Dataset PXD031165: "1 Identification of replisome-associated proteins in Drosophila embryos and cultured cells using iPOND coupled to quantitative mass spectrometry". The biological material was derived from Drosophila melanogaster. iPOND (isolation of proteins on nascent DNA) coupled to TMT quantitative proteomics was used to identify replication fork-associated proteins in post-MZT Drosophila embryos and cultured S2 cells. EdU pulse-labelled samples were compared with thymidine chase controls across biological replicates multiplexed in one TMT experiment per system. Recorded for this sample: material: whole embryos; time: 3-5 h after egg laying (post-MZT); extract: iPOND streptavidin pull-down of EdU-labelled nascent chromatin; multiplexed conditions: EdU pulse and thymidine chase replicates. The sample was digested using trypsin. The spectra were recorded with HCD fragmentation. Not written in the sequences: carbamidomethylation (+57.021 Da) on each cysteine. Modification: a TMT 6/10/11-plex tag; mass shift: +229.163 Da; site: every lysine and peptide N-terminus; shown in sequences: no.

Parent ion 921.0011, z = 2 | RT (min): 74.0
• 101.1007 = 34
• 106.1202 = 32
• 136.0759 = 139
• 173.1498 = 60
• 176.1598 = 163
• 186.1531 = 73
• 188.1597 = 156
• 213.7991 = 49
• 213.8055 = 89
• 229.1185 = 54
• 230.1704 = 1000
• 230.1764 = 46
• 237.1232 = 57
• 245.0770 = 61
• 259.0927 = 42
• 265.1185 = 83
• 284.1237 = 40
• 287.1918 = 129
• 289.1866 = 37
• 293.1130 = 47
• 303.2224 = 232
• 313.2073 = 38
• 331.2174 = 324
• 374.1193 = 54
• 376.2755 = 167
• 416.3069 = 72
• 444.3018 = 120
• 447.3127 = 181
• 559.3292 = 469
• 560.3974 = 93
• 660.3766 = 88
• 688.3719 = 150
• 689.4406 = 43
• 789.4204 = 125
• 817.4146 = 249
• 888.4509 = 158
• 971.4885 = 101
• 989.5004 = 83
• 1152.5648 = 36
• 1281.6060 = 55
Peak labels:
376.2755  y1+ +K
447.3127  y2+ +A
560.3974  y3+ +I
689.4406  y4+ +E
331.2174  b1+ +T
444.3018  b2+ +L
559.3292  b3+ +D
688.3719  b4+ +E
817.4146  b5+ +E
888.4509  b6+ +A
989.5004  b7+ +T
1152.5648  b8+ +Y
1281.6060  b9+ +E
971.4885  b7-H2O+
303.2224  a1+
416.3069  a2+
660.3766  a4+
789.4204  a5+
229.1185  internal-LD
237.1232  internal-TY-CO
245.0770  internal-DE
259.0927  internal-EE
265.1185  internal-TY
293.1130  internal-YE
374.1193  internal-DEE
136.0759  imm Y
230.1704  whole tag
Likeliest peptide: TLDEEATYEIAK 0.99
Modified residues: only the fixed ones
Chemical formula: C76[13C]8H135N15[15N]2O28
Theoretical neutral mass: 1839.9872 Da
Precursor mass error: +0.3 ppm
Matched intensity: 82%
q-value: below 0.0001
Protein match: DNA ligase 1 (DNAlig1, Q9W1H4)
Residues the ladder does not order: none